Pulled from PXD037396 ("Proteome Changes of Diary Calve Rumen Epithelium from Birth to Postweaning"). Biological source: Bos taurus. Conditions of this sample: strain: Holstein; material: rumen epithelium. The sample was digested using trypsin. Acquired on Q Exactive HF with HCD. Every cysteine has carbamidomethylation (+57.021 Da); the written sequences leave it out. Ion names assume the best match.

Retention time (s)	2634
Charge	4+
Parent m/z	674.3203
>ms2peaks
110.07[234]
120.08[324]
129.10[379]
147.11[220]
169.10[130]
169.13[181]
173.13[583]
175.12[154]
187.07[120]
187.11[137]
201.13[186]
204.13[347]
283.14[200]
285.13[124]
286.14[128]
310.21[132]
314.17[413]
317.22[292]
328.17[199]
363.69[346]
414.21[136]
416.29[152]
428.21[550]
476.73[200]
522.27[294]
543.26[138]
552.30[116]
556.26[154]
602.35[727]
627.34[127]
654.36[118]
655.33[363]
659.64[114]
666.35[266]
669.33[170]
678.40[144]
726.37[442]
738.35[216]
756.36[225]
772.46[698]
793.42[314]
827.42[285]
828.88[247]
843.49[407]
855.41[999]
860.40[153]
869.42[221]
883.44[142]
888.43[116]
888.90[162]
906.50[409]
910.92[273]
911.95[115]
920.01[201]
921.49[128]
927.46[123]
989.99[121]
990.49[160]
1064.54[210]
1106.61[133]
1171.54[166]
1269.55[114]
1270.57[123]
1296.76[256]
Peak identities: y1-H2O 129.10, Imm-F 120.08, b5 522.27, y15²⁺ 828.88, Imm-H 110.07, b7 756.36, y1 147.11, b7-H2O 738.35, b6 669.33, y10 1171.54, y8 927.46, y24-NH3²⁺ 1270.57, y6 654.36
What it could be: {"HTSPVFSPANPDSSVEDCLAHLGEK": "high"}
Modified residues: only the fixed ones
Chemical formula: C115H176N32O41S
Calculated mass: 2693.2391 Da
Backbone bonds with an ion: 8 of 24
Precursor neutral mass: 2693.252 Da
Residues the ladder does not order: H1-V5, P8-N10, P11-V15, E16-D17, C18-L19, A20-E24